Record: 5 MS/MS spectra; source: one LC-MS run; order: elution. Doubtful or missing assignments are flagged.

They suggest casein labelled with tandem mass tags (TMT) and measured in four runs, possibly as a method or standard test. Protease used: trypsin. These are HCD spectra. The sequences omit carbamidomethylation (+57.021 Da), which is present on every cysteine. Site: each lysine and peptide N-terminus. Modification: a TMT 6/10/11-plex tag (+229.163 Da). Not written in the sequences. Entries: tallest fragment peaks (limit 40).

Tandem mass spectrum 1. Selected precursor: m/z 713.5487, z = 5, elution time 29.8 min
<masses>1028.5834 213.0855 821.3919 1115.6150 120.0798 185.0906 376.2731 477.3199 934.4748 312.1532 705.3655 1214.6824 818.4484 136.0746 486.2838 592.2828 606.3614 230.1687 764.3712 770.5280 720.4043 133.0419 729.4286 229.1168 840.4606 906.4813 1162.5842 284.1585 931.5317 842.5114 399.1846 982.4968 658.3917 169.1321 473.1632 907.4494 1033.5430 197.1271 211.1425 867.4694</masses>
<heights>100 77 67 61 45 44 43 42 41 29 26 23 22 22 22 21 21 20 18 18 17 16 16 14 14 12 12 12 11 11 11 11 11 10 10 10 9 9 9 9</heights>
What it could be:
1. AGQYDGLVELATICALCNDSSLDFNETK picked at isotope +1 [75%]
2. AGQYDGLVELATICALCN(+0.98)DSSLDFNETK [15%]
A deamidated peptide is hard to tell from a heavier isotope of the unmodified one.
Peaks accounted for (best match): 120.0798 [immonium F], 133.0419 [immonium C(cam)], 136.0746 [immonium Y], 230.1687 [whole tag], 376.2731 [y1], 477.3199 [y2], 486.2838 [b3], 606.3614 [y3], 720.4043 [y4], 764.3712 [b5], 821.3919 [b6], 867.4694 [y5], 906.4813 [a7], 934.4748 [b7], 982.4968 [y6], 1033.5430 [b8], 1162.5842 [b9]

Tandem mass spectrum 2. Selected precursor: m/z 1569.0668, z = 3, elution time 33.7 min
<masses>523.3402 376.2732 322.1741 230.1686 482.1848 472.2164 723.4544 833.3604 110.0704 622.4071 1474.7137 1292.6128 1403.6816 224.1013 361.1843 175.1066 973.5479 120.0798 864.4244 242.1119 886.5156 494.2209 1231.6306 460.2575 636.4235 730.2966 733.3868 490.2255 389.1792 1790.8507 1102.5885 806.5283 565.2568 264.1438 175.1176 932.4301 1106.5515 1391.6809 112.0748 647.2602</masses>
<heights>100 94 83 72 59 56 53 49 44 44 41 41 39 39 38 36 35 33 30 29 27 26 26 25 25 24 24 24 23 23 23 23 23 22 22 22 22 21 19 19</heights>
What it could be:
1. TSVSEMLETLSDDDFVNVASFNSNAQDVSCFQHLVQANVR picked at isotope +2 [40%]
Peaks accounted for: 110.0704 [immonium H], 120.0798 [immonium F], 175.1176 [y1], 230.1686 [whole tag], 460.2575 [y8-NH3++], 733.3868 [b5], 864.4244 [b6], 1106.5515 [b8], 1790.8507 [y32-NH3++]

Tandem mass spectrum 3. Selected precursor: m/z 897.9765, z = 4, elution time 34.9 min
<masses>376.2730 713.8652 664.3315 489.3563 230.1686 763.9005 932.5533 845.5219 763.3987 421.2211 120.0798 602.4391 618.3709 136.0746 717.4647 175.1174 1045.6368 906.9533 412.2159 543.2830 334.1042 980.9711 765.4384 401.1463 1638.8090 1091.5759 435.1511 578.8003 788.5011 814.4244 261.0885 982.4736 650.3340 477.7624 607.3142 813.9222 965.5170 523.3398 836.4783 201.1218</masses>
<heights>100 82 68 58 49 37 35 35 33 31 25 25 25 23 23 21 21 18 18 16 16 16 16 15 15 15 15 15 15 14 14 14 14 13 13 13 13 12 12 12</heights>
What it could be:
1. FPEHTIMAGNVVTGEM(+15.99)VEELILSGADIIK picked at isotope +1 [99%]
Molecular formula: C154[13C]8H265N35[15N]2O49S2
Theoretical neutral mass: 3586.9032 Da
Matched intensity: 78%
Backbone bonds with an ion: 18 of 28
Peaks accounted for: 120.0798 [immonium F], 201.1218 [VT internal], 230.1686 [whole tag], 334.1042 [GEM(+15.99) internal], 376.2730 [y1], 412.2159 [b5-H2O++], 421.2211 [b5++], 435.1511 [TGEM(+15.99) internal], 477.7624 [b6++], 489.3563 [y2], 543.2830 [b7++], 578.8003 [b8++], 602.4391 [y3], 607.3142 [b9++], 664.3315 [b10++], 713.8652 [b11++], 717.4647 [y4], 763.3987 [b12++], 763.9005 [b12++ isotope], 788.5011 [y5], 813.9222 [b13++], 814.4244 [b13++ isotope], 845.5219 [y6], 906.9533 [b15++], 932.5533 [y7], 1045.6368 [y8]

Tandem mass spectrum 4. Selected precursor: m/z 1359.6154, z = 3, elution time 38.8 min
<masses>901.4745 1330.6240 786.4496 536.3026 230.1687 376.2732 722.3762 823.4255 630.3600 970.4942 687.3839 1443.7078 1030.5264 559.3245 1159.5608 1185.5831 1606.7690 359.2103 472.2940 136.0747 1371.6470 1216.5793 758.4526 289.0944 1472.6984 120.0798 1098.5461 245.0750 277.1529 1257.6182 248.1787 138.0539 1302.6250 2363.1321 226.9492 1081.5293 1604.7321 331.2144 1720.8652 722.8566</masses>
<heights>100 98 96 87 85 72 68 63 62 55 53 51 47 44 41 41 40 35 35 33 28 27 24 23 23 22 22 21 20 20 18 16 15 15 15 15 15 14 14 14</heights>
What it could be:
1. EISAGVDEEGNIYLGFDCQEM(+15.99)TDASQFTWCK picked at isotope +2 [98%]
Molecular formula: C170[13C]8H266N40[15N]2O61S3
Theoretical neutral mass: 4073.8375 Da
Matched intensity: 92%
Backbone bonds with an ion: 22 of 30
Peaks accounted for: 120.0798 [immonium F], 136.0747 [immonium Y], 230.1687 [whole tag], 245.0750 [DE internal], 277.1529 [IY internal], 289.0944 [CQ internal], 331.2144 [a1], 359.2103 [b1], 376.2732 [y1], 472.2940 [b2], 536.3026 [y2], 559.3245 [b3], 630.3600 [b4], 687.3839 [b5], 722.3762 [y3], 758.4526 [a6], 786.4496 [b6], 823.4255 [y4], 901.4745 [b7], 970.4942 [y5], 1030.5264 [b8], 1081.5293 [y6-NH3], 1098.5461 [y6], 1159.5608 [b9], 1185.5831 [y7], 1216.5793 [b10], 1302.6250 [a11], 1330.6240 [b11], 1371.6470 [y9], 1443.7078 [b12], 1472.6984 [y10], 1606.7690 [b13]

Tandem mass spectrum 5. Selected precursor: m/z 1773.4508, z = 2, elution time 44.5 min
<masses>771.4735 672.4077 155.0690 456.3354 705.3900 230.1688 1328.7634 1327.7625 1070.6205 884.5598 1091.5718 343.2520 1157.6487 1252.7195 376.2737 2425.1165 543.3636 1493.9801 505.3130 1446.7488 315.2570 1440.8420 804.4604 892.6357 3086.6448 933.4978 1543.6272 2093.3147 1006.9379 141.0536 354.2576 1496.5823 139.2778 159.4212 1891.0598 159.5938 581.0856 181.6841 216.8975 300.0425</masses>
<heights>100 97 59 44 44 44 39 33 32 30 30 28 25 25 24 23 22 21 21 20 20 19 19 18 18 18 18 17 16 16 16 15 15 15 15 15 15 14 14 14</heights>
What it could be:
1. LISEVIGESLGIPMSVLMGANIASEVAEEK picked at isotope +1 [99%]
Molecular formula: C150[13C]8H268N34[15N]2O50S2
Theoretical neutral mass: 3543.9186 Da
Matched intensity: 68%
Backbone bonds with an ion: 17 of 29
Peaks accounted for: 230.1688 [whole tag], 315.2570 [a1], 343.2520 [b1], 376.2737 [y1], 456.3354 [b2], 505.3130 [y2], 543.3636 [b3], 672.4077 [b4], 705.3900 [y4], 771.4735 [b5], 804.4604 [y5], 884.5598 [b6], 933.4978 [y6], 1070.6205 [b8], 1091.5718 [y8], 1157.6487 [b9], 1252.7195 [b10-H2O], 1327.7625 [b11], 1328.7634 [b11 isotope], 1440.8420 [b12], 1446.7488 [y12]